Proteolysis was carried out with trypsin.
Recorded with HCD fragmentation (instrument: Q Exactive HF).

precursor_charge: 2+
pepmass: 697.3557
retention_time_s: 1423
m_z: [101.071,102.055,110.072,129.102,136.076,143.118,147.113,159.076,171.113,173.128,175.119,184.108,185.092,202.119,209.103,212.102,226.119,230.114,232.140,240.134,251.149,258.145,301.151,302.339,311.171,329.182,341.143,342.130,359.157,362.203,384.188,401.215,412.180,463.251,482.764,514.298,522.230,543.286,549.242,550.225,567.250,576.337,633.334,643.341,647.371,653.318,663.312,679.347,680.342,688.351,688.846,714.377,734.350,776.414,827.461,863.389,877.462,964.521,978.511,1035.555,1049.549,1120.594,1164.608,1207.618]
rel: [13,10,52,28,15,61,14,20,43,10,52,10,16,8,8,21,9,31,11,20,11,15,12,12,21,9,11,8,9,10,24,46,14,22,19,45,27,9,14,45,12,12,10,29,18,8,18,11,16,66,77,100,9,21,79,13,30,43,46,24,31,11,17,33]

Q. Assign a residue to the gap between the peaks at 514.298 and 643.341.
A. Gap 129.043: glutamate (E), residue mass 129.043.

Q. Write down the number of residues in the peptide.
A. 12 residues long.

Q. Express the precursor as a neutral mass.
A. Computed: 1392.697 Da. Method: (m/z − 1.00728) × 2.

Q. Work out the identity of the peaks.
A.
175.119 y1 +R
401.215 y3 +PE
514.298 y4 +L
643.341 y5 +E
714.377 y6 +A
827.461 y7 +L
964.521 y8 +H
482.764 y8(2+)
1035.555 y9 +A
1164.608 y10 +E
633.334 y11(2+) +T
230.114 b2 +QT
359.157 b3 +E
567.250 b5 +AH
680.342 b6 +L
384.188 y3-17
212.102 b2-18
341.143 b3-18
342.130 b3-17
412.180 b4-18
549.242 b5-18
550.225 b5-17
663.312 b6-17
734.350 b7-17
863.389 b8-17
101.071 a1
202.119 a2
688.351 p-18(2+)
688.846 p-17(2+)
209.103 AH internal
251.149 HL internal
102.055 imm. E
110.072 imm. H

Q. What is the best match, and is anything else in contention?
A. QTEAHLAELPER (confident, 99%)